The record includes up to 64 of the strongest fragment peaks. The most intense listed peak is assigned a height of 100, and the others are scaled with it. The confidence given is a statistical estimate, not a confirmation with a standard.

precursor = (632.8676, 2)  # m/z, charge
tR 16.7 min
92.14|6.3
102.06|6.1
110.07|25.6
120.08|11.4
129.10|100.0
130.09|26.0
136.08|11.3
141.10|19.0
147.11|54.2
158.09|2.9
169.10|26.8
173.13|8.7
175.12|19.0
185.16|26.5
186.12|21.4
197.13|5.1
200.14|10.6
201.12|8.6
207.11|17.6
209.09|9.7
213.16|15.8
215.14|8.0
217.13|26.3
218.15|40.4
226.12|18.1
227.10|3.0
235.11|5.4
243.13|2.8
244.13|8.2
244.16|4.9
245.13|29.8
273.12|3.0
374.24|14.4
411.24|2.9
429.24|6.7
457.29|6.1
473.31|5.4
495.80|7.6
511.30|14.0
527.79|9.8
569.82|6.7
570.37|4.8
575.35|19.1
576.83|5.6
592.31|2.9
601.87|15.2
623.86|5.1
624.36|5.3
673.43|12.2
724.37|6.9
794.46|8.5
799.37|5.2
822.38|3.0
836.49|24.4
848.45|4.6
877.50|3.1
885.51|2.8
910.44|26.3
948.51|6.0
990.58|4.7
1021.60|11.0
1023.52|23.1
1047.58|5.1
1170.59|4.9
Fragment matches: y1 +K = 147.11 | y2 +A = 218.15 | y4 +GV = 374.24 | y5 +V = 473.31 | y7 +SL = 673.43 | y8 +Y = 836.49 | y9 +K[Carbamidomethyl] = 1021.60 | y9 2+ = 511.30 | y10 2+ +K = 575.35 | b2 +DK = 244.13 | b3 +K[Carbamidomethyl] = 429.24 | b4 +Y = 592.31 | b8 = 948.51 | b9 +V = 1047.58 | y1-H2O = 129.10 | y1-NH3 = 130.09 | y2-H2O = 200.14 | y2-NH3 = 201.12 | b2-H2O = 226.12 | b2-NH3 = 227.10 | b3-H2O = 411.24 | p-H2O 2+ = 623.86 | p-NH3 2+ = 624.36 | Y immonium = 136.08
Peptide call: DKK[Carbamidomethyl]YSLVGVAK [90%]
PTMs: carbamidomethylation on K3
Formula: C57H97N15O17
Precursor error: +1.5 ppm
Share of listed intensity explained: 48%
Bond coverage: 9 of 10
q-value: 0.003
Source protein: Phosphoglycerate kinase (pgk, B5Y8I0)
Position in protein: 69-79
Precursor neutral mass: 1263.721 Da
Residues whose order the peaks leave open: S5-L6

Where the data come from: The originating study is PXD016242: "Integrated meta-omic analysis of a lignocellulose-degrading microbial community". The proteins had been digested by trypsin. Instrument used: Q Exactive. Fragmentation used: HCD.